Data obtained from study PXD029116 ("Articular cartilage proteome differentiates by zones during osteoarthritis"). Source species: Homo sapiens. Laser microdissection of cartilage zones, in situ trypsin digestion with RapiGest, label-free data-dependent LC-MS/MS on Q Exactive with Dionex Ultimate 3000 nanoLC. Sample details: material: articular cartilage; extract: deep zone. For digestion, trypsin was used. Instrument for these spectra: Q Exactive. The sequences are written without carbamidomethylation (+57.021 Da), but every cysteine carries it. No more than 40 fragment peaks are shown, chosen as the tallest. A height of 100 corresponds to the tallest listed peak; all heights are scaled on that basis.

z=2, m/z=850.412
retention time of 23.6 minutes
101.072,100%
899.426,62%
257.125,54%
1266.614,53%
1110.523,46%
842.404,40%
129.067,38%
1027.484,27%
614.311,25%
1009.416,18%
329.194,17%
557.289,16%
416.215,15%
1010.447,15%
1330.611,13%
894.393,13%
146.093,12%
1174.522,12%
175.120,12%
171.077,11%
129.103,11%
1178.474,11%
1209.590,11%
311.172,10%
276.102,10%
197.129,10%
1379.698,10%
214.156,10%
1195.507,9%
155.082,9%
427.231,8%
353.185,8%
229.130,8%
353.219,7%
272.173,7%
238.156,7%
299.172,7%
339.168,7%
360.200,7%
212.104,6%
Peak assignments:
  101.07 a2
  129.07 b2
  155.08 internal GP
  175.12 y1
  229.13 a3
  257.13 b3
  272.17 y2
  276.10 internal M[Oxidation]Q
  299.17 internal QLG
  329.19 y3
  353.19 b4-NH3
  427.23 b5
  557.29 y5
  614.31 y6
  842.40 y8
  899.43 y9
  1027.48 y10
  1110.52 y11-CH4SO
  1174.52 y11
  1209.59 y12-CH4SO
  1266.61 y13-CH4SO
  1330.61 y13
  1379.70 y14-CH4SO
Leading candidate: GAQLGVM[Oxidation]QGPMGPMGPR 99%
Mods: oxidation on M7
Formula: C70H118N22O21S3
Monoisotopic mass: 1698.8004 Da
Explained intensity: 77%
Cleavages seen: 13 of 16
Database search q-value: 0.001
Neutral mass: 1698.809 Da
Peptide ends: one end was not made by the enzyme
Order taken from the database: G1-A2, P10-M11, P13-M14